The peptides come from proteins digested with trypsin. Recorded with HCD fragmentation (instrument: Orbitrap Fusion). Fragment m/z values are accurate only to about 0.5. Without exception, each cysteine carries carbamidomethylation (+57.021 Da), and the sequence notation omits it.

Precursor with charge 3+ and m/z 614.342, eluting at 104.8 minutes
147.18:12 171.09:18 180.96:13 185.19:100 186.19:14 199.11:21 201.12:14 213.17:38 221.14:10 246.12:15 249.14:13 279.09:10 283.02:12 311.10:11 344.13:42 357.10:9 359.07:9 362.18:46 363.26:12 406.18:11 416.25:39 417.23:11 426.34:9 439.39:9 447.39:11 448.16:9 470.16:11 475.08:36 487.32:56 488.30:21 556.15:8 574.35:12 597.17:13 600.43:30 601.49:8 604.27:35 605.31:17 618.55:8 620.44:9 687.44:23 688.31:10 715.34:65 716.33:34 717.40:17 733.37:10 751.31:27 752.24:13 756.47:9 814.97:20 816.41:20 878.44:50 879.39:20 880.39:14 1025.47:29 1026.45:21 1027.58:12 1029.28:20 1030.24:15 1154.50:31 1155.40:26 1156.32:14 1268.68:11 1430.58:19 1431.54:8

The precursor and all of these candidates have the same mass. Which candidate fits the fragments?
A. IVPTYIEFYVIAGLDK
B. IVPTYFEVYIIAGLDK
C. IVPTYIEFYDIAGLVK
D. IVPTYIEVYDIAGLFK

C, peptide IVPTYIEFYDIAGLVK.

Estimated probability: 99%
Matched peaks: 185.19: a2 | 715.34: y7 | 487.32: y5 | 878.44: y8 | 344.13: b6^2+ | 416.25: y4 | 213.17: b2 | 716.33: y7 13C | 1154.50: y10 | 600.43: y6 | 1025.47: y9 | 1155.40: y10 13C | 687.44: b6 | 488.30: y5 13C | 1026.45: y9 13C | 814.97: y14^2+ | 816.41: b7 | 879.39: y8 13C | 1430.58: y12 | 246.12: y2 | 147.18: y1 | 574.35: b5 | 470.16: y5-17 | 417.23: y4 13C | 688.31: b6 13C | 359.07: y3 | 601.49: y6 13C | 1431.54: y12 13C